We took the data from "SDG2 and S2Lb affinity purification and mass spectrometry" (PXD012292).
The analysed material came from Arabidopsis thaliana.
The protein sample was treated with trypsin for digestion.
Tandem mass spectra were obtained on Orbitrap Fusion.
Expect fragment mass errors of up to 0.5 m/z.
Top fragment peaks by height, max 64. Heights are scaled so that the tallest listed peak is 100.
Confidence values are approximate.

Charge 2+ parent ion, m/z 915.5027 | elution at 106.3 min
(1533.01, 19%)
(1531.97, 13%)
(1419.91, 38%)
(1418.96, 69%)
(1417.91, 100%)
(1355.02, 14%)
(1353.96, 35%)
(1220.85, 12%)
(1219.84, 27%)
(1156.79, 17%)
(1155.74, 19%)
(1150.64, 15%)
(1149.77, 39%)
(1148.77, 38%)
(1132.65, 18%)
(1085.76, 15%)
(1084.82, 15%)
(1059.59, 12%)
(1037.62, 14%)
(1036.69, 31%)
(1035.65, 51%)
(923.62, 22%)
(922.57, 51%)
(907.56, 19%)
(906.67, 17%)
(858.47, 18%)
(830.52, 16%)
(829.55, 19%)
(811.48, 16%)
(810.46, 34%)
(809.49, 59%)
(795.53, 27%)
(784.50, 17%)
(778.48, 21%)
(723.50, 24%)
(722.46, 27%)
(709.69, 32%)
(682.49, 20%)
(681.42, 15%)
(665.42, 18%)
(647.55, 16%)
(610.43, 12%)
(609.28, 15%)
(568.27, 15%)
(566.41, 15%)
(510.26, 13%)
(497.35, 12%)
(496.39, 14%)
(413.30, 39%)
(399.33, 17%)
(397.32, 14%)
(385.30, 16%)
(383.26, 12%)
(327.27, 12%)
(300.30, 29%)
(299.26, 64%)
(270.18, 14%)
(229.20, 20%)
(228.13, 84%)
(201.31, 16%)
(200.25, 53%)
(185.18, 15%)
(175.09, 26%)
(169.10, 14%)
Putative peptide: NLANPTALLLSGVMM(+15.99)LR
Estimated confidence: uncertain, 55%
Not ruled out: NLANPTALLLSGVM(+15.99)MLR (uncertain, 40%)
The peaks do not settle the modification site.
Neutral mass: 1828.991 Da
Ion assignments for the first candidate: y1+ +R at 175.09, y4+ +MM(+15.99)L at 566.41, y6+ +GV at 722.46, y7+ +S at 809.49, y8+ +L at 922.57, y9+ +L at 1035.65, y10+ +L at 1148.77, y11+ +A at 1219.84, y13+ +PT at 1417.91, y13++ at 709.69, y14+ +N at 1531.97, y16++ +LA at 858.47, b2+ +NL at 228.13, b3+ +A at 299.26, b4+ +N at 413.30, b5+ +P at 510.26, b7+ +TA at 682.49, b8+ +L at 795.53, y2-H2O+ at 270.18, b8-NH3+ at 778.48, a2+ at 200.25, a4+ at 385.30, y5+ or b7-NH3+ at 665.42, prec-H2O++ at 906.67, y7+ M+1 at 810.46, y8+ M+1 at 923.62, y9+ M+1 at 1036.69, y11+ M+1 at 1220.85, y13+ M+1 at 1418.96